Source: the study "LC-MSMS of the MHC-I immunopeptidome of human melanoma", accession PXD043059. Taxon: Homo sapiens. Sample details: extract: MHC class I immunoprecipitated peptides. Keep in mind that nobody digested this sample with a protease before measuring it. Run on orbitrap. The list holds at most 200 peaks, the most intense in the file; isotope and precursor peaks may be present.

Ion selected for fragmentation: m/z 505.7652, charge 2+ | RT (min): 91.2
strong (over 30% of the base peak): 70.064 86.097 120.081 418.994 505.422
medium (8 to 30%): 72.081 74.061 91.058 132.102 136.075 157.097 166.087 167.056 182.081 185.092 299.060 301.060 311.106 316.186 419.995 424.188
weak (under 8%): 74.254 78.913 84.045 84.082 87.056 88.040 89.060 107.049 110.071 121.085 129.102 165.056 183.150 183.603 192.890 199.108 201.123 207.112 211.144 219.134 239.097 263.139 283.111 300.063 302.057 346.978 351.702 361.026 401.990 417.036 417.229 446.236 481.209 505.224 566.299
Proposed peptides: {"M(+15.99)YLGITPSI": "very strong"}
PTMs: oxidation on M1
Calculated monoisotopic mass: 1009.5154 Da
Mass error: +0.4 ppm
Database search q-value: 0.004
Protein's organism: Homo sapiens
Neutral mass: 1009.516 Da
Ion assignments: 86.097 -> Imm-L/I; 70.064 -> Imm-P; 136.075 -> Imm-Y; 316.186 -> y(3); 185.092 -> PS internal; 424.188 -> b(3); 132.102 -> y(1); 311.106 -> b(2); 74.061 -> Imm-T; 157.097 -> PS-CO internal; 417.229 -> y(4); 481.209 -> b(4); 283.111 -> a(2); 219.134 -> y(2); 201.123 -> y(2)-H2O; 199.108 -> TP internal